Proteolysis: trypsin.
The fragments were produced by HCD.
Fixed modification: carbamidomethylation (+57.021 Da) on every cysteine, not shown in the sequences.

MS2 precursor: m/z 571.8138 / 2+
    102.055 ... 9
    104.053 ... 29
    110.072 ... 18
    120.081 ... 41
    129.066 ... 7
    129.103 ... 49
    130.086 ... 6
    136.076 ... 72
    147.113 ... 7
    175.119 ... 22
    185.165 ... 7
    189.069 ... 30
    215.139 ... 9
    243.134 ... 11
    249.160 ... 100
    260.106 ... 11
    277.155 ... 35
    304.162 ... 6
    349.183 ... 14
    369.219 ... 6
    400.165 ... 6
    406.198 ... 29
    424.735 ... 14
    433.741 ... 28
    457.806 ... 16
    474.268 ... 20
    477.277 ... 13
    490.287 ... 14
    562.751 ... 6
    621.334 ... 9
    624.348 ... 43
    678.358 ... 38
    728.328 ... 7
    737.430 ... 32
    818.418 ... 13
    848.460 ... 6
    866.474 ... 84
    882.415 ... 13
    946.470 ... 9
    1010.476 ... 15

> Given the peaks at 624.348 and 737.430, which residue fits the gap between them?
Here the gap is 113.082, a match for leucine or isoleucine (L/I) with its residue mass of 113.084.

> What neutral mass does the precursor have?
First m/z − 1.00728, then × 2: 1141.613 Da.

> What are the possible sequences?
1. YIEIFKSSR (secure)

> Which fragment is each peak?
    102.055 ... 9 [immonium E]
    104.053 ... 29 [?]
    110.072 ... 18 [?]
    120.081 ... 41 [immonium F]
    129.066 ... 7 [?]
    129.103 ... 49 [?]
    130.086 ... 6 [?]
    136.076 ... 72 [immonium Y]
    147.113 ... 7 [?]
    175.119 ... 22 [y1]
    185.165 ... 7 [?]
    189.069 ... 30 [?]
    215.139 ... 9 [int. IE-CO]
    243.134 ... 11 [int. IE]
    249.160 ... 100 [a2]
    260.106 ... 11 [?]
    277.155 ... 35 [b2]
    304.162 ... 6 [y5-NH3++]
    349.183 ... 14 [y3]
    369.219 ... 6 [y6++]
    400.165 ... 6 [?]
    406.198 ... 29 [b3]
    424.735 ... 14 [y7-H2O++]
    433.741 ... 28 [y7++]
    457.806 ... 16 [?]
    474.268 ... 20 [?]
    477.277 ... 13 [y4]
    490.287 ... 14 [y8++]
    562.751 ... 6 [?]
    621.334 ... 9 [?]
    624.348 ... 43 [y5]
    678.358 ... 38 [?]
    728.328 ... 7 [?]
    737.430 ... 32 [y6]
    818.418 ... 13 [?]
    848.460 ... 6 [y7-H2O]
    866.474 ... 84 [y7]
    882.415 ... 13 [?]
    946.470 ... 9 [?]
    1010.476 ... 15 [?]